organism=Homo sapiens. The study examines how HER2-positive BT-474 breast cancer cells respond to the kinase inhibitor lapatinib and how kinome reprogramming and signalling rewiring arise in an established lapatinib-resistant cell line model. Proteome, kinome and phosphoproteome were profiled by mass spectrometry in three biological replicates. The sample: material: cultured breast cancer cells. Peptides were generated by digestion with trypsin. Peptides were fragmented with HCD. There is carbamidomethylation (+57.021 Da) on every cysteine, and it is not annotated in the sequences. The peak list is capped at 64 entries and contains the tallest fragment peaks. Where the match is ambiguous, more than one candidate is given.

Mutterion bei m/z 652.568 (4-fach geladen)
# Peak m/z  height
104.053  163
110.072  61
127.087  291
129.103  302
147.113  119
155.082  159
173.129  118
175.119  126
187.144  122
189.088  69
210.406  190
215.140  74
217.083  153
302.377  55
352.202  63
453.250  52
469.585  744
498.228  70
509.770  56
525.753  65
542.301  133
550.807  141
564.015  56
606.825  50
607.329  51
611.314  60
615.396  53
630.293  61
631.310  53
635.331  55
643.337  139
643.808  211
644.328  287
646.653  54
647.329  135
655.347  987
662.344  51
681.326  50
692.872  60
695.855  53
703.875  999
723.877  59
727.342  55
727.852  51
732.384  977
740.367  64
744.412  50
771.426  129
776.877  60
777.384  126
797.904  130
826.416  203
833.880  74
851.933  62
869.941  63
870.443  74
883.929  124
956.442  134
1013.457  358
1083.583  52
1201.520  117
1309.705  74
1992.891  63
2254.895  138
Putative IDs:
  TIHTASETN[+0.9840]GMGPPEGGPQEAQLRK, 99%
Chemical formula: C108H175N33O40S
Bonds covered: 15 of 24
Source protein: Serine/threonine-protein kinase MRCK gamma (CDC42BPG, Q6DT37)
Stretches of unproven order: T1-I2, A5-S6, G16-E20, A21-R24
Peak assignments: 104.053 = immonium M, 110.072 = immonium H, 127.087 = int(GP-CO), 129.103 = y1-H2O, 147.113 = y1, 155.082 = int(GP), 187.144 = a2, 189.088 = int(SE-CO), 215.140 = b2, 217.083 = int(SE), 352.202 = b3, 453.250 = b4, 469.585 = y13+++, 498.228 = b10-H2O++, 542.301 = y10++, 606.825 = y11++, 607.329 = y11++ isotope, 611.314 = b6, 615.396 = y5, 655.347 = y12++, 703.875 = y13++, 723.877 = y14-NH3++, 732.384 = y14++, 740.367 = b7, 797.904 = y15++, 826.416 = y16++, 883.929 = y17++, 956.442 = b9, 1013.457 = b10, 1083.583 = y10, 1201.520 = b12, 1309.705 = y12, 1992.891 = b20